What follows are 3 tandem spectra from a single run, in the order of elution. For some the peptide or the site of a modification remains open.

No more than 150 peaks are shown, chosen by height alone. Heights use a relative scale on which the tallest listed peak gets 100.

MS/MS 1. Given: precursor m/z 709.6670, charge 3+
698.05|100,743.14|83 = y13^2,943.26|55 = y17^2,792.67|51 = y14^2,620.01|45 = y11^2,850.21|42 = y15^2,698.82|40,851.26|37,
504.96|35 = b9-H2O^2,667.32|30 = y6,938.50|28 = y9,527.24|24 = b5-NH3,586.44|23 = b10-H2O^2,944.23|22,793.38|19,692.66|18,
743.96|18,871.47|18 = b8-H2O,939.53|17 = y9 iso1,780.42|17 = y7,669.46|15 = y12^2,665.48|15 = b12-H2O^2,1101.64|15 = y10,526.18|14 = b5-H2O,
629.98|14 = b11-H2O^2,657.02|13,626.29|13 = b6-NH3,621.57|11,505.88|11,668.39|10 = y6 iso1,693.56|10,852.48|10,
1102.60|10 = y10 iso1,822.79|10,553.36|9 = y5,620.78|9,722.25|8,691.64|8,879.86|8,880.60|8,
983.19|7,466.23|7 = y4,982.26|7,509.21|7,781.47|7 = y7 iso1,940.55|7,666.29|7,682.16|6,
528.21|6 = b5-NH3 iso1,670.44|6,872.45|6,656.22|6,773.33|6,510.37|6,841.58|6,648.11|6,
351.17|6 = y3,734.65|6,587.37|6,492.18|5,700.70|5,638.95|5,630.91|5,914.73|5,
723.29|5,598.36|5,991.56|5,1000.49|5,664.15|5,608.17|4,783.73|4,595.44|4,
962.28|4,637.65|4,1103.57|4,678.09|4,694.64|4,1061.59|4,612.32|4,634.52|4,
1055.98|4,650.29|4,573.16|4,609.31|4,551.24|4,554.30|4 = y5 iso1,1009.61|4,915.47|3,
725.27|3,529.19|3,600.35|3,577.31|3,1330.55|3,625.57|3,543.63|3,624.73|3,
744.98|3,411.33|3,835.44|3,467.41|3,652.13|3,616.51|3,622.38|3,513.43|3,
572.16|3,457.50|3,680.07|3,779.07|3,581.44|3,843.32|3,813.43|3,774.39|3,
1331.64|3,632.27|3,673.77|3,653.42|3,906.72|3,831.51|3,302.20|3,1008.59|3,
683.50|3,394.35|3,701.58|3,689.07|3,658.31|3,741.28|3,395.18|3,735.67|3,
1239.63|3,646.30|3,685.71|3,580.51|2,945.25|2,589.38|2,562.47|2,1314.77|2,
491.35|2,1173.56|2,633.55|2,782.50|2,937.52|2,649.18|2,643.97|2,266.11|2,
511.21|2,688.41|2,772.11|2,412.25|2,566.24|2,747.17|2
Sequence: QNGEDVFVHYSAINSN[Deamidated]GFK
Estimated confidence: confident, 98%
Chemical formula: C94H135N25O32 | Intensity explained: 45%

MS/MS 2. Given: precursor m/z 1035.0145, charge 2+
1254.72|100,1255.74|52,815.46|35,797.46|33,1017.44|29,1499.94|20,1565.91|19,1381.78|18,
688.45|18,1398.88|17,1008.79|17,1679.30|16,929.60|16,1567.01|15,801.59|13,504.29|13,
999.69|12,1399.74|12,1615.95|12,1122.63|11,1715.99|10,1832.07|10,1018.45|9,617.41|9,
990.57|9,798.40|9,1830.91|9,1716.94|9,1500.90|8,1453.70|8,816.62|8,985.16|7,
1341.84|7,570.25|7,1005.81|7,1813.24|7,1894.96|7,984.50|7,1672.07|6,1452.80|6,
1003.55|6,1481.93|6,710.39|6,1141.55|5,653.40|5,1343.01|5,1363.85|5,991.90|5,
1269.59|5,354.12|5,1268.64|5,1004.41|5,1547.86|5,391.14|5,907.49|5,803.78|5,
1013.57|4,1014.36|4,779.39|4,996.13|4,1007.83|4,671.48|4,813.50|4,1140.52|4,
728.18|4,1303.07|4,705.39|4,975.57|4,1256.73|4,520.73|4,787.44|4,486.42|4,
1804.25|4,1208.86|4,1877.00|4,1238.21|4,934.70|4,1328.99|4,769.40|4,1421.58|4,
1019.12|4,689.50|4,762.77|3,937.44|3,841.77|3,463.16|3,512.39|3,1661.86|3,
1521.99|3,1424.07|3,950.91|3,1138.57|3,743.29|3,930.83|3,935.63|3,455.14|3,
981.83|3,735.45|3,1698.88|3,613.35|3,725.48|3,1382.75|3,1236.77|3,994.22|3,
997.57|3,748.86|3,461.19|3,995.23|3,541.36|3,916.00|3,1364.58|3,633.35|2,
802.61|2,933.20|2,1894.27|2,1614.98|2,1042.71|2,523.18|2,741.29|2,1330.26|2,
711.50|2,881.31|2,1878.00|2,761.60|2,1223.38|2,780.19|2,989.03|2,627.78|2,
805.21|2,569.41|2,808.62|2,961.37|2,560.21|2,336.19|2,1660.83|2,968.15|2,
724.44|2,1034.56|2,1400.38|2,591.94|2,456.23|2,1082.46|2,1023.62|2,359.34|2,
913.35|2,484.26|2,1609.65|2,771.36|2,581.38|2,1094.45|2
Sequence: no peptide assigned

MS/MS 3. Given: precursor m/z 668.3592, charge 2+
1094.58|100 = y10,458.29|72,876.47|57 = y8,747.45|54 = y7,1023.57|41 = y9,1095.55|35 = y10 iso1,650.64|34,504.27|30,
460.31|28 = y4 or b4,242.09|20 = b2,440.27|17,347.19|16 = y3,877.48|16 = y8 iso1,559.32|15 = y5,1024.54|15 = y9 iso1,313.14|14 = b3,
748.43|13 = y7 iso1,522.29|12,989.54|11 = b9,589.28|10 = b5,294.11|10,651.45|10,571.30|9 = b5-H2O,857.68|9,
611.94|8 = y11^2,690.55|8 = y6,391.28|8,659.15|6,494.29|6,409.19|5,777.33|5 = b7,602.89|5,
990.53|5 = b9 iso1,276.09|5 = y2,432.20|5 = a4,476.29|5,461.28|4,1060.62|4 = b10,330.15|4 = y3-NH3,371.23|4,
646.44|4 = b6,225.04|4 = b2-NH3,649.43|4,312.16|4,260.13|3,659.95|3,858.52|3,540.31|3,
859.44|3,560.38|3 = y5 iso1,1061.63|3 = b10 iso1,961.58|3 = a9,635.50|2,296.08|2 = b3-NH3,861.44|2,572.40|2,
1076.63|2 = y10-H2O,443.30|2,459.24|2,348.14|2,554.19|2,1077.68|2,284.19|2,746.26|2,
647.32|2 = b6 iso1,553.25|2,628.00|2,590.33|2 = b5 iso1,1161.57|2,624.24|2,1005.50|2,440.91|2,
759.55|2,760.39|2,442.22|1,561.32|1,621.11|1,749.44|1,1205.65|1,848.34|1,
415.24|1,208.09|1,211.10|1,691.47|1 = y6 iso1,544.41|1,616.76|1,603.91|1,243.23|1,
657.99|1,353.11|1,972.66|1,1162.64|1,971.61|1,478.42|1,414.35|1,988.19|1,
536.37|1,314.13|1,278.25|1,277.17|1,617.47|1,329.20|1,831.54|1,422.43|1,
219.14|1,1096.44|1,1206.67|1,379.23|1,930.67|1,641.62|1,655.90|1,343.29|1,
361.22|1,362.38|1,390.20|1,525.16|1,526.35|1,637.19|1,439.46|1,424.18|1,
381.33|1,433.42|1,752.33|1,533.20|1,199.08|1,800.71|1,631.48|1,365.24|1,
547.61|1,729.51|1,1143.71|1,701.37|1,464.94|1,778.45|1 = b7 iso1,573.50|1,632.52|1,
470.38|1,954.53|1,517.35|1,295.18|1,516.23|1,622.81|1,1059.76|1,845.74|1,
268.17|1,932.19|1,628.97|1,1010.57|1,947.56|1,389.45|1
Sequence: LQAFEGMVIASR[Methyl]
Estimated confidence: leaning, 80%

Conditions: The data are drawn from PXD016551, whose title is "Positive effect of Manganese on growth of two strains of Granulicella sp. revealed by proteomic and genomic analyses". Derived from Granulicella sp. Cleaved with trypsin. The spectra come from LTQ Orbitrap Velos, and fragmentation was by CID. Fragments were measured at unit resolution, so match them within 0.5 m/z.